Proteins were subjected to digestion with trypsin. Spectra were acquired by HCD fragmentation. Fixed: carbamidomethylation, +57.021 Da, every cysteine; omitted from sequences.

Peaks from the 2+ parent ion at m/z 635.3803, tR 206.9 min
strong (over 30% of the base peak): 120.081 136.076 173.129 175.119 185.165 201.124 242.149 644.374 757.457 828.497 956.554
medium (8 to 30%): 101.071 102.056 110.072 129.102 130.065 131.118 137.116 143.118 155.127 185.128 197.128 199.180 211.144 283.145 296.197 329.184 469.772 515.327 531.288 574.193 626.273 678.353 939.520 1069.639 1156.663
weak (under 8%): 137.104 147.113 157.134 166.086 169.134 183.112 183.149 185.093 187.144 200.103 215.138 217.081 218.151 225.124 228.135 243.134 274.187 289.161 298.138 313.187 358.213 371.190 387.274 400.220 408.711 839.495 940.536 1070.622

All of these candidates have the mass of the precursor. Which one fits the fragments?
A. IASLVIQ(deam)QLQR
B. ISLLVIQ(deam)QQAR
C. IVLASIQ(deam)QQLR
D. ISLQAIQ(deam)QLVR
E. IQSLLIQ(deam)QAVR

D, sequence ISLQAIQ(deam)QLVR.

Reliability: 95%
Peak annotations:
- 175.119: y1+
- 274.187: y2+
- 387.274: y3+
- 515.327: y4+
- 644.374: y5+
- 757.457: y6+
- 828.497: y7+
- 956.554: y8+
- 1069.639: y9+
- 1156.663: y10+
- 201.124: b2+
- 939.520: y8-NH3+
- 183.112: b2-H2O+
- 296.197: b3-H2O+
- 173.129: a2+
- 157.134: internal-AI-CO
- 185.128: internal-AI
- 200.103: internal-QA
- 215.138: internal-IQ(deam)-CO
- 242.149: internal-LQ
- 243.134: internal-IQ(deam)
- 313.187: internal-LQA
- 329.184: internal-SLQ
- 400.220: internal-SLQA
- 101.071: immonium Q